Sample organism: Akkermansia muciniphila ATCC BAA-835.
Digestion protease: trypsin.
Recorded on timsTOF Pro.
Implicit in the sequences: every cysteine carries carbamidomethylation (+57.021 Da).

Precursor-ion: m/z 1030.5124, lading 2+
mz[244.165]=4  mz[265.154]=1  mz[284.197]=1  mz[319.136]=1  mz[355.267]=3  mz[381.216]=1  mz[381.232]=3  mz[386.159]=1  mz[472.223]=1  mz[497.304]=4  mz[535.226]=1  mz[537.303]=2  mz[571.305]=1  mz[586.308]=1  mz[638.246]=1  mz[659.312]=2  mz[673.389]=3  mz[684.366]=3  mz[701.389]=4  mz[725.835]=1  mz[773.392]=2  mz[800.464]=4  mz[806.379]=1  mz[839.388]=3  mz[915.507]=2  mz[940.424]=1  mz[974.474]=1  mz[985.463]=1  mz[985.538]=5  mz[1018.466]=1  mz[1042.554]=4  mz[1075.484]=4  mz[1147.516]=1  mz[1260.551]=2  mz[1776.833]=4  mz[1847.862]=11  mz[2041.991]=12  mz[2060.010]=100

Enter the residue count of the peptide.
19 amino acid residues.

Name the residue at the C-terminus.
Lysine [K].

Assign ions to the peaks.
244.165 is y2, 381.232 is y3, 659.312 is y5, 806.379 is y6, 1018.466 is y8, 1075.484 is y9, 1260.551 is y11, 839.388 is y15^2, 1776.833 is y16, 1847.862 is y17, 284.197 is b3, 497.304 is b5, 701.389 is b7, 800.464 is b8, 985.538 is b10, 1042.554 is b11, 537.303 is b6-17, 684.366 is b7-17, 2060.010 is p, 319.136 is internal-NGF, 638.246 is internal-PDFYD

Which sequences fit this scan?
1. IVAVNGFVNAGPDFYDHPK (prob. 99%)

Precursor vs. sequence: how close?
The error is -2.9 ppm, given a calculated m/z of 1030.5154.

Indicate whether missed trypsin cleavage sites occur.
Zero.

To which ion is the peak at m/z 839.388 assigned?
That's y15^2 at m/z 839.388, in other words the last 15 residues (NGFVNAGPDFYDHPK), charge 2+.